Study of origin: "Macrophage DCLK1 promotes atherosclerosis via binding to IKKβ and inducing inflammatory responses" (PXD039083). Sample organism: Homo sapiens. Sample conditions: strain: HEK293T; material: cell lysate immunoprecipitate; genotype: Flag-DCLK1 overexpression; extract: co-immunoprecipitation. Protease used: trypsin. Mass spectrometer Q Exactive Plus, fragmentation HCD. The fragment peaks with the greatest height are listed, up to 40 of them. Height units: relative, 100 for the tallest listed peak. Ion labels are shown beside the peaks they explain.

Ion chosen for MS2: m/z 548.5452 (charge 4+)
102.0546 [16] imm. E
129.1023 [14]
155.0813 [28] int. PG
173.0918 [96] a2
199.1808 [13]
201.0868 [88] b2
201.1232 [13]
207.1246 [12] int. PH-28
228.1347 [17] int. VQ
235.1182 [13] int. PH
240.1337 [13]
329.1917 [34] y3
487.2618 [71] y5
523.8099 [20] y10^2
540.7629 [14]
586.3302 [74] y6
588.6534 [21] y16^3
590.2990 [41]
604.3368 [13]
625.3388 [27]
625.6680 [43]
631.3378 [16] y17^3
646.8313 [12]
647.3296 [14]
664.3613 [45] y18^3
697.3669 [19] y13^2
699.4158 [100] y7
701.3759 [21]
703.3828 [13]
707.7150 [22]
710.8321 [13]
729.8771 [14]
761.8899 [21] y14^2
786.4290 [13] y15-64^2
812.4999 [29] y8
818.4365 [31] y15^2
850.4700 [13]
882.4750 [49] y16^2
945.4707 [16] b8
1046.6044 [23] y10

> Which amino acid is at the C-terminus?
Arginine (R).

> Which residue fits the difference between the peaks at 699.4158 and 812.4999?
Observed 113.0841, residue mass 113.0841, matched to leucine or isoleucine (L/I).

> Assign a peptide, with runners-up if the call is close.
AEVQKLQ[+0.9840]M[+15.9949]EAPHIIVGTPGR (prob. 0.95)

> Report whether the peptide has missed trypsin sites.
The enzyme failed to cut after K5, giving a count of 1.

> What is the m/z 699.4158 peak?
You are looking at y7 at m/z 699.4158, which corresponds to the last 7 residues (IVGTPGR), charge 1+.

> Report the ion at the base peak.
m/z 699.4158 is assigned as y7, that is, the last 7 residues (IVGTPGR), charge 1+.